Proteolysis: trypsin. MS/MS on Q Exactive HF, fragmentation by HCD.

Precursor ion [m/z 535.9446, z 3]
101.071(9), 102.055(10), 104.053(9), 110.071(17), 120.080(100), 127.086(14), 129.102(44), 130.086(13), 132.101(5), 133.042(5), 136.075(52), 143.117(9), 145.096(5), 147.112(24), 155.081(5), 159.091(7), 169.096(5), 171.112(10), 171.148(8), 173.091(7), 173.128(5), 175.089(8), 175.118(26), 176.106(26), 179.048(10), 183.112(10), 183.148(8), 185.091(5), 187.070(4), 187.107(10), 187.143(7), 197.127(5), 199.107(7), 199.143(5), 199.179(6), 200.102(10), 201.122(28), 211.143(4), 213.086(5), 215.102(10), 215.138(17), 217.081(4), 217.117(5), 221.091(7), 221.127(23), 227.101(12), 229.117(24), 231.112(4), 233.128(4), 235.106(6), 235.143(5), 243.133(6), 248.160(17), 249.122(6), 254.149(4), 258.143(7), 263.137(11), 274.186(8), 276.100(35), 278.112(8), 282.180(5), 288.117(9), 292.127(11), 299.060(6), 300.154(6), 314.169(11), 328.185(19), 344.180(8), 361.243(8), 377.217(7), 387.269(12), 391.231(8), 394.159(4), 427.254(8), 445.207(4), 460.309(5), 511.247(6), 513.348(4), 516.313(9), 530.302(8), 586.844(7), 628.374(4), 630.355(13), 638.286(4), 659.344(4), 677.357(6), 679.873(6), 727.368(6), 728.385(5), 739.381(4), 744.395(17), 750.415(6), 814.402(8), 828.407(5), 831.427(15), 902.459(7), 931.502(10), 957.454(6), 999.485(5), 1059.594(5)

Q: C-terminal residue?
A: Arginine, i.e. R.

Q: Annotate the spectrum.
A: E immonium = 102.055, Y immonium = 136.075, y1 = 175.118, a2 = 201.122, b2 = 229.117, y2 = 274.186, internal DVV = 314.169, b3 = 328.185, y3 = 387.269, b4 = 427.254, y4 = 516.313, y5 = 630.355, y6-NH3 = 727.368, y6 = 744.395, y7-NH3 = 814.402, y7 = 831.427, y8 = 902.459, y9-NH3 = 999.485

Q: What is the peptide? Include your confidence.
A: IDVVYNASNNELVR (secure)

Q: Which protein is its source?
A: 40S ribosomal protein S8 (LOC116305119, A0A6P8IUU3, Actinia tenebrosa), residues 79 to 92.